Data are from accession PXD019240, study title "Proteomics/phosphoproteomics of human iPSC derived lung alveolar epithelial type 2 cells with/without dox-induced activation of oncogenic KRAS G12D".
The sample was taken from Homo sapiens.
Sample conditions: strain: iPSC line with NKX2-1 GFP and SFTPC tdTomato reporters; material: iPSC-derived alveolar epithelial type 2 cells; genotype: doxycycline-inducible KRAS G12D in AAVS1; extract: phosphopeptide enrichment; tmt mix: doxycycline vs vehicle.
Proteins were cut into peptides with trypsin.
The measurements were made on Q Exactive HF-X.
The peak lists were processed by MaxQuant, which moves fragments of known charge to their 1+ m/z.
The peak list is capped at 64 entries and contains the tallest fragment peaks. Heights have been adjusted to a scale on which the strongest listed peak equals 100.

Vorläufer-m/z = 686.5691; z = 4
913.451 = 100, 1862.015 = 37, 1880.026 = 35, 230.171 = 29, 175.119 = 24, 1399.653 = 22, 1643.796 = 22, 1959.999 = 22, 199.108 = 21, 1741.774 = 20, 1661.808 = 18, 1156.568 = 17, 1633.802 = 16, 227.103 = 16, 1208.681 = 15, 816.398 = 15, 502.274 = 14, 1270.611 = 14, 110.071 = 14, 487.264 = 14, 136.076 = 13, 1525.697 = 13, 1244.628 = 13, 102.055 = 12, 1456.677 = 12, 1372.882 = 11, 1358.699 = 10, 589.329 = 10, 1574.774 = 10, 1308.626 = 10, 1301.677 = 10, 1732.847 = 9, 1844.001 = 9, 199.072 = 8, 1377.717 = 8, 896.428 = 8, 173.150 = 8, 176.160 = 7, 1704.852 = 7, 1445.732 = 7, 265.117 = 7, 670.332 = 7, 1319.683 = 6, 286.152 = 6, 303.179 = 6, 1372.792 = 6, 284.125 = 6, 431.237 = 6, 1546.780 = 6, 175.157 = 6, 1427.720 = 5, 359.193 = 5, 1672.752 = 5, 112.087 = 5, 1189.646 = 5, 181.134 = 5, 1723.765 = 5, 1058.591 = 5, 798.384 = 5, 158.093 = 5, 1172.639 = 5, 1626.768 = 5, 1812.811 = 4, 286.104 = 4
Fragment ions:
imm. E	102.055
imm. R-NH3	112.087
y1-NH3	158.093
y1	175.119
int(PE-CO)	199.108
int(PE)	227.103
whole tag	230.171
int(PEG)	284.125
y2-NH3	286.152
y2	303.179
y3	431.237
y4	502.274
y6-NH3	670.332
y7-H2O	798.384
y7	816.398
y8-NH3	896.428
y8	913.451
b6-H3PO4	1058.591
b6	1156.568
b7-H3PO4	1172.639
b7	1270.611
b8-H3PO4	1301.677
b9-H3PO4	1358.699
b8	1399.653
b10-H3PO4	1445.732
b9	1456.677
b10-H2O	1525.697
b11-H3PO4	1574.774
b12-H3PO4	1661.808
b11	1672.752
b13-H3PO4	1732.847
b12-H2O	1741.774
b13-H2O	1812.811
First choice: [TMT6plex]-SES[Phospho]GEK[TMT6plex]NEGSESAPEGQAQQR
ID confidence: 0.65
Competing matches: [TMT6plex]-S[Phospho]ESGEK[TMT6plex]NEGSESAPEGQAQQR, probability 0.35
Source protein: Y-box-binding protein 1 (YBX1, P67809); Precursor neutral mass: 2742.247 Da